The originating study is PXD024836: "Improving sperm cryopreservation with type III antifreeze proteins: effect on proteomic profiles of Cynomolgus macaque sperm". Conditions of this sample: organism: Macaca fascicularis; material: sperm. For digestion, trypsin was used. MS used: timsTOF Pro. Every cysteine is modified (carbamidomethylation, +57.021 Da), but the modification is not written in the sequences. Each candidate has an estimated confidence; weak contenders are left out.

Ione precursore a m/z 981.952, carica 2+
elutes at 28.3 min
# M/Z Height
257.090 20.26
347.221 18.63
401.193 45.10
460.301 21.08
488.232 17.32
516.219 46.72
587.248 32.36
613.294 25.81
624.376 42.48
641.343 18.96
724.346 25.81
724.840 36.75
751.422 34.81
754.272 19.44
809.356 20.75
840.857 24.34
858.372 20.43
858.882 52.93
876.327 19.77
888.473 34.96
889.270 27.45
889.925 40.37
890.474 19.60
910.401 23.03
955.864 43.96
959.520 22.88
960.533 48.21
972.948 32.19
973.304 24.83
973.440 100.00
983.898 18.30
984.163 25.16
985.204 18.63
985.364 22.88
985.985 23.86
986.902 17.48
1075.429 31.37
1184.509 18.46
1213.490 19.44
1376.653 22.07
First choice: ADSELACEQAHQYLVTK
How sure: very likely, 85%
Alternatives: another sequence or form (long shot, 15%)
Matched intensity: 38%
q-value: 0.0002
Precursor neutral mass: 1961.889 Da
Cleavage: one end was not made by the enzyme
Annotated peaks:
347.221: y3
460.301: y4
751.422: y6
888.473: y7
959.520: y8
1376.653: y11
724.346: y12^2
516.219: b5
876.327: b8
1075.429: b10
858.372: b15^2
488.232: a5
972.948: p-H2O^2
973.440: p-NH3^2